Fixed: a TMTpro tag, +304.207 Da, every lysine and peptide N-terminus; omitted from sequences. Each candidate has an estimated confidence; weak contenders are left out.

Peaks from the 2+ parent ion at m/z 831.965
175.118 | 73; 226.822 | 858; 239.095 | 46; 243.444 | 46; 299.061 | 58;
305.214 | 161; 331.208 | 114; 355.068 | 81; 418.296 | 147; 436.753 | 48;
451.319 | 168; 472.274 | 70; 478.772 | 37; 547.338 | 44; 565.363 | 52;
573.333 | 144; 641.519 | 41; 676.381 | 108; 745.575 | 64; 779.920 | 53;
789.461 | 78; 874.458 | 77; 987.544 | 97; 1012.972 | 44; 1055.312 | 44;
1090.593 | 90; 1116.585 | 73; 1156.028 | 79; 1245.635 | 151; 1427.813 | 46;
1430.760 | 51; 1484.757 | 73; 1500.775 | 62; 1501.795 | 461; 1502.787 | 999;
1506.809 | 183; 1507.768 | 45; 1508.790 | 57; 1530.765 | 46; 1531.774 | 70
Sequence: IEEITAEIEVGR [0.99]
Molecular formula: C66[13C]7H124N16[15N]2O25 | Calculated monoisotopic mass: 1661.9161 Da | Explained intensity: 26% | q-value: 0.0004 | Neutral mass: 1661.915 Da
Interpreted peaks: 175.118: y(1), 305.214: intact tag, 331.208: y(3), 418.296: b(1), 547.338: b(2), 573.333: y(5), 676.381: b(3), 789.461: b(4), 874.458: y(8), 987.544: y(9), 1090.593: b(7), 1116.585: y(10), 1245.635: y(11)

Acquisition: Peptides were produced with trypsin as the protease. Mass spectrometer used: Orbitrap Fusion Lumos.